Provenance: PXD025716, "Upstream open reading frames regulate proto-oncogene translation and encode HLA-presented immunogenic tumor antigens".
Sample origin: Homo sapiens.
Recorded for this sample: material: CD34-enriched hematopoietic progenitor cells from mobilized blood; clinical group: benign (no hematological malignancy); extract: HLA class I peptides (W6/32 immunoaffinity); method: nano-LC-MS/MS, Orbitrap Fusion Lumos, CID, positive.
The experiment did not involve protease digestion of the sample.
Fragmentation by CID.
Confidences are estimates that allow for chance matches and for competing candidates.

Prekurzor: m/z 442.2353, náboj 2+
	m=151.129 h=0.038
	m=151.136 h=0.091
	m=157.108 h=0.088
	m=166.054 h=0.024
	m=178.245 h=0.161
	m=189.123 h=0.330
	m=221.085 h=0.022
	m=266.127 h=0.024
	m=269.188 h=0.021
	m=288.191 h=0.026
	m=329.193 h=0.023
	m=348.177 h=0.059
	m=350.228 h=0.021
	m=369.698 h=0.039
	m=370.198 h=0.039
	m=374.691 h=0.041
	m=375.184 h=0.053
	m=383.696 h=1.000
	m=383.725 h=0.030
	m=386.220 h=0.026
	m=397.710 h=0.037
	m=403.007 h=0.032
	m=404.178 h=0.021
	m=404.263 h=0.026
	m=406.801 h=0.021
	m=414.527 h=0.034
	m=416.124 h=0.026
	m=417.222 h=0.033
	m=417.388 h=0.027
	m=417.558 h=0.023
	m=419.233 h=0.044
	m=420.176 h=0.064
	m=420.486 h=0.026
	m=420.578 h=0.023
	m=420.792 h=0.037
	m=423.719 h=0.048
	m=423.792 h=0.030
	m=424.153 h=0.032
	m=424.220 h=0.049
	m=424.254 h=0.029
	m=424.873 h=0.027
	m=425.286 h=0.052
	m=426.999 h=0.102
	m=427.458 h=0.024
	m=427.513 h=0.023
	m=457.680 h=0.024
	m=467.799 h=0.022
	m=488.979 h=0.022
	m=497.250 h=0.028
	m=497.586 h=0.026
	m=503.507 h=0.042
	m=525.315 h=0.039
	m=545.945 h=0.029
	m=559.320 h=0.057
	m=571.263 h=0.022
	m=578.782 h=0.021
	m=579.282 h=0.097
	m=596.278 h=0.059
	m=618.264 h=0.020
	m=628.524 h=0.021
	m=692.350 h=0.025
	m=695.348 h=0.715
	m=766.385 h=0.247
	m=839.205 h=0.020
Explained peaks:
mz,ion
189.12,y2
288.19,y3
348.18,b7²⁺
374.69,b8-H2O²⁺
375.18,b8-NH3²⁺
383.70,b8²⁺
397.71,y8-H2O²⁺
596.28,b6
695.35,b7
766.39,b8
Likeliest peptide: AHSTQAVAV
Certainty: very likely
PTMs: none
Chemical formula: C37H62N12O13
Precursor error: +0.1 ppm
Explained intensity: 56%
Bonds covered: 3 of 8
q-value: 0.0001
Protein: Nuclear pore complex protein Nup133 (NUP133, Q8WUM0)
Species: Homo sapiens
Order not shown by the fragments: A1-A6